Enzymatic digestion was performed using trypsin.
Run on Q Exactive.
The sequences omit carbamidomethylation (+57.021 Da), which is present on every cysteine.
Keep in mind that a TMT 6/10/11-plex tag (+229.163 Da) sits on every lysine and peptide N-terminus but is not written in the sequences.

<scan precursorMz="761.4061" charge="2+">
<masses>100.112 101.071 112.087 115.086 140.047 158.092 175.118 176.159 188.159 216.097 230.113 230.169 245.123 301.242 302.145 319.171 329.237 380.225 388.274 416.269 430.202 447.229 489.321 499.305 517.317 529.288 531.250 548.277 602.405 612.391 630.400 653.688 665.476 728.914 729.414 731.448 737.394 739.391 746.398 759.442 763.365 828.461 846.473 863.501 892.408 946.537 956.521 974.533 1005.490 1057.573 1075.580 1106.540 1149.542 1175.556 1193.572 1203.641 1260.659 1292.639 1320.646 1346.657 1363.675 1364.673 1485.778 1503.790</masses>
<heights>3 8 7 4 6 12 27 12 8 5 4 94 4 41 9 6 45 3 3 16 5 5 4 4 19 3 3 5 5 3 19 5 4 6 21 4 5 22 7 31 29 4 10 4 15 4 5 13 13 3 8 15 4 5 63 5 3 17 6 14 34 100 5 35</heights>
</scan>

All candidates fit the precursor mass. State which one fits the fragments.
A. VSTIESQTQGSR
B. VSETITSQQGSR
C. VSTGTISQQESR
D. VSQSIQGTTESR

It's A: VSTIESQTQGSR. Matched b and y ion counts: 19 for A, 12 for B, 8 for C and 6 for D.

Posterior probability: 99%
Explained peaks:
| m/z | ion |
|---|---|
| 175.118 | y1 |
| 319.171 | y3 |
| 447.229 | y4 |
| 548.277 | y5 |
| 763.365 | y7 |
| 892.408 | y8 |
| 1005.490 | y9 |
| 1106.540 | y10 |
| 1193.572 | y11 |
| 329.237 | b1 |
| 416.269 | b2 |
| 517.317 | b3 |
| 630.400 | b4 |
| 759.442 | b5 |
| 846.473 | b6 |
| 974.533 | b7 |
| 1075.580 | b8 |
| 1203.641 | b9 |
| 1260.659 | b10 |
| 158.092 | y1-NH3 |
| 245.123 | y2-NH3 |
| 302.145 | y3-NH3 |
| 430.202 | y4-NH3 |
| 531.250 | y5-NH3 |
| 1175.556 | y11-H2O |
| 499.305 | b3-H2O |
| 612.391 | b4-H2O |
| 828.461 | b6-H2O |
| 956.521 | b7-H2O |
| 1057.573 | b8-H2O |
| 301.242 | a1 |
| 388.274 | a2 |
| 489.321 | a3 |
| 602.405 | a4 |
| 731.448 | a5 |
| 946.537 | a7 |
| 216.097 | internal-SQ |
| 230.113 | internal-QT |
| 101.071 | imm. Q |
| 112.087 | imm. R-NH3 |
| 230.169 | intact tag |